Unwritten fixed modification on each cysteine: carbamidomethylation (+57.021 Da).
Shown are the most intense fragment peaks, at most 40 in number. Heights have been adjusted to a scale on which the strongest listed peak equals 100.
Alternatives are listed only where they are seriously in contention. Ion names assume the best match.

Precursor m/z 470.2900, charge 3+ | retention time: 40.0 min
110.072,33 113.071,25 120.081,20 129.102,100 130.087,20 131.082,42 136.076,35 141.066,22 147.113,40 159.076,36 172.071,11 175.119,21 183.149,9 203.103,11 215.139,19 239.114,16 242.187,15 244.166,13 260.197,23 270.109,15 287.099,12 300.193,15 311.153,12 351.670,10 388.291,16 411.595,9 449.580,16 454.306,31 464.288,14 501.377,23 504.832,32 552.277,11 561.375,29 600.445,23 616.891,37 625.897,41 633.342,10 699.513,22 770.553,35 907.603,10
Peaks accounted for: {"y_2": 260.197, "y_3": 388.291, "y_4": 501.377, "y_5": 600.445, "y_6": 699.513, "y_7": 770.553, "y_8": 907.603, "y_8(2+)": 454.306, "y_9(2+)": 504.832, "y_10(2+)": 561.375, "y_11(2+)": 625.897, "b_2": 159.076, "y_2-H2O": 242.187, "y_11-H2O(2+)": 616.891, "b_2-H2O": 141.066, "b_3-H2O": 270.109, "b_6-H2O(2+)": 311.153, "a_2": 131.082, "precursor-H2O(3+)": 464.288, "IT internal": 215.139, "TH internal": 239.114, "imm(H)": 110.072}
Top hit: GTEITHAVVIKKL
Confidence in the match: firm
PTMs: none
Monoisotopic mass: 1407.8449 Da
Backbone bonds with an ion: 10 of 12
Measured neutral mass: 1407.848 Da
Stretches of unproven order: G1-T2, K12-L13

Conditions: The sample was taken from Homo sapiens. MS2 fragmentation method: HCD.